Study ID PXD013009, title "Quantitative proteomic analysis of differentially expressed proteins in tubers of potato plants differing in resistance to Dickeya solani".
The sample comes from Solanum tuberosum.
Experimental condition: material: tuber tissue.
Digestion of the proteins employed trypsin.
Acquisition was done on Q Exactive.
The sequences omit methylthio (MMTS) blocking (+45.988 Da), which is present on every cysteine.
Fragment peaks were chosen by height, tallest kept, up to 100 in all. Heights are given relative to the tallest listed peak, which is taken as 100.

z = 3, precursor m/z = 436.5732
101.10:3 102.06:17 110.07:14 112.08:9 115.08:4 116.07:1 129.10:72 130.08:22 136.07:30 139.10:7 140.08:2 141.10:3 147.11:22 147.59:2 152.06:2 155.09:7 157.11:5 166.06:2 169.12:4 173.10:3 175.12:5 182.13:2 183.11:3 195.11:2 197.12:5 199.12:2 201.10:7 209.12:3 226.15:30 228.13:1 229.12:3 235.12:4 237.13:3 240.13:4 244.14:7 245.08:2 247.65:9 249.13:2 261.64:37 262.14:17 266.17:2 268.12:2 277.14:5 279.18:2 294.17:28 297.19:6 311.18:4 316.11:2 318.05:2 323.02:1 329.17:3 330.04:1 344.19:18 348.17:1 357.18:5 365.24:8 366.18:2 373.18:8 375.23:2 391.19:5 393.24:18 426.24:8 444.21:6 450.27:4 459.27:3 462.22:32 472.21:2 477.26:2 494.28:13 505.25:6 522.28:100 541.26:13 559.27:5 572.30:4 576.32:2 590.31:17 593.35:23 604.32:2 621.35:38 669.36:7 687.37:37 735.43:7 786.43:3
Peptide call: RHVEVPKAEDK
How sure: secure
Not ruled out: n/a
Molecular formula: C56H94N18O18
Error: -1.2 ppm
Observed mass: 1306.698 Da
Stretches of unproven order: R1-H2
Fragment ions: 102.06 -> imm(E) | 110.07 -> imm(H) | 129.10 -> y1-18 | 147.11 -> y1 | 147.59 -> b2(2+) | 197.12 -> b3(2+) | 229.12 -> VE internal | 237.13 -> HV internal | 261.64 -> b4(2+) | 262.14 -> y2 | 266.17 -> a2 | 277.14 -> b2-17 | 294.17 -> b2 | 297.19 -> PKA internal | 311.18 -> b5(2+) | 316.11 -> AED internal | 344.19 -> y6(2+) | 365.24 -> a3 | 373.18 -> y3-18 | 375.23 -> b3-18 | 391.19 -> y3 | 393.24 -> b3 | 426.24 -> PKAE internal | 444.21 -> y4-18 | 450.27 -> b8-18(2+) | 459.27 -> b8(2+) | 462.22 -> y4 | 494.28 -> a4 | 505.25 -> b4-17 | 522.28 -> b4 | 541.26 -> PKAED internal | 572.30 -> y5-18 | 590.31 -> y5 | 593.35 -> a5 | 604.32 -> b5-17 | 621.35 -> b5 | 669.36 -> y6-18 | 687.37 -> y6 | 786.43 -> y7